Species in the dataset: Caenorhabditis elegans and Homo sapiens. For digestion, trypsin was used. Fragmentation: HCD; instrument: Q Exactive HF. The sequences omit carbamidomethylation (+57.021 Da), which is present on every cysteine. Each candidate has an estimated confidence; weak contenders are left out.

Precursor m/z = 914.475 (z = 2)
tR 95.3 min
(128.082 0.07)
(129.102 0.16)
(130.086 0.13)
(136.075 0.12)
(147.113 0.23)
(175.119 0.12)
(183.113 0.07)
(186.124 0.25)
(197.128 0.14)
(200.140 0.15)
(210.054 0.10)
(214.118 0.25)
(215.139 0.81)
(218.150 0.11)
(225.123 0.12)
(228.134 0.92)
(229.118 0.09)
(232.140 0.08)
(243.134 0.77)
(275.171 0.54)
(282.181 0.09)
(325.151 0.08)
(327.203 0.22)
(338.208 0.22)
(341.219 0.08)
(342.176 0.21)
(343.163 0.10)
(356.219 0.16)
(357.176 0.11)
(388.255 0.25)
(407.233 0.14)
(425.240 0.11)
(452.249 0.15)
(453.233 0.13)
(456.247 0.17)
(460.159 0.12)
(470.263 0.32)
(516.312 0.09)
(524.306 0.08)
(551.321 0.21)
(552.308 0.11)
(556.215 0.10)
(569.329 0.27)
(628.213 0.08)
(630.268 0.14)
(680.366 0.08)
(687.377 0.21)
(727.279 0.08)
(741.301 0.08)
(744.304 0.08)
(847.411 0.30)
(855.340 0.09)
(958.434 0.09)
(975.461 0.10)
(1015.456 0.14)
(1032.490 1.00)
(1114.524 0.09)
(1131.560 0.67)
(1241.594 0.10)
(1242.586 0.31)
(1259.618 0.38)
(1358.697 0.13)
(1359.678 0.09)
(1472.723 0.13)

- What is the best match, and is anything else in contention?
  EIINVQVGQCGNQIGAK
Estimated confidence: confident

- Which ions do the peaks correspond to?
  {"y10": 1032.49, "int. IN": 228.13, "a2": 215.14, "b2": 243.13, "y11": 1131.56, "y3": 275.17, "y12": 1259.62, "b4": 470.26, "y12-17": 1242.59, "y8": 847.41, "b5": 569.33, "y4": 388.26, "int. NV": 214.12, "int. NV-28": 186.12, "y1": 147.11, "int. INV": 327.20, "b3-18": 338.21, "int. NVQ": 342.18, "y7": 687.38, "b5-18": 551.32, "b3": 356.22, "y1-18": 129.10, "y2-18": 200.14, "b4-18": 452.25, "y10-17": 1015.46, "b4-17": 453.23, "y1-17": 130.09, "y14": 1472.72, "y13": 1358.70, "int. QCGN": 460.16, "b2-18": 225.12, "b5-17": 552.31, "y2": 218.15, "y9": 975.46, "y9-17": 958.43, "y11-17": 1114.52, "y5": 516.31, "b6-17": 680.37, "int. IIN": 341.22}

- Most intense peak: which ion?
  m/z 1032.490 is identified as y10, representing the last 10 residues (GQCGNQIGAK), charge 1+.

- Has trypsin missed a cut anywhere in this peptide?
  None were missed.

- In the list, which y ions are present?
  y1, y2, y3, y4, y5, y7, y8, y9, y10, y11, y12, y13 and y14.

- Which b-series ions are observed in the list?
  b2, b3, b4 and b5.